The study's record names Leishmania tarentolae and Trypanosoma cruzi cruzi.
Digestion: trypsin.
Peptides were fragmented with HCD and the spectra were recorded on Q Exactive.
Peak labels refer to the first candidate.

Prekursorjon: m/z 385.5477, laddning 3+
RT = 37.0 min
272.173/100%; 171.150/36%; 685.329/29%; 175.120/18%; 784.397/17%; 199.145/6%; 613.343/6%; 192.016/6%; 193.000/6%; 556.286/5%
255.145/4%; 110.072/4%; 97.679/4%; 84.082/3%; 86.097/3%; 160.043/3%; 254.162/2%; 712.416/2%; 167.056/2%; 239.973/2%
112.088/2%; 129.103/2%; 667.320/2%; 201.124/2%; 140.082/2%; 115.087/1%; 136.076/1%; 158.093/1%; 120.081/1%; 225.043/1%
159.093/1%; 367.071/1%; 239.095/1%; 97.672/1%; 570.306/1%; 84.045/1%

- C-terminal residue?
  Arginine, R.

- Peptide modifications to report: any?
  No reportable modification.

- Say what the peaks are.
  84.045 (Imm-Q-NH3) | 86.097 (Imm-L/I) | 112.088 (Imm-R-NH3) | 158.093 (y1-NH3) | 175.120 (y1) | 254.162 (y2-H2O) | 255.145 (y2-NH3) | 272.173 (y2) | 613.343 (y5) | 712.416 (y6) | 784.397 (b8)

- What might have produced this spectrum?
  LNGSAVQNVPR (secure)

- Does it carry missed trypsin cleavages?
  No, none.

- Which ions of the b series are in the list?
  b8.

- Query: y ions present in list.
  y1, y2, y5 and y6.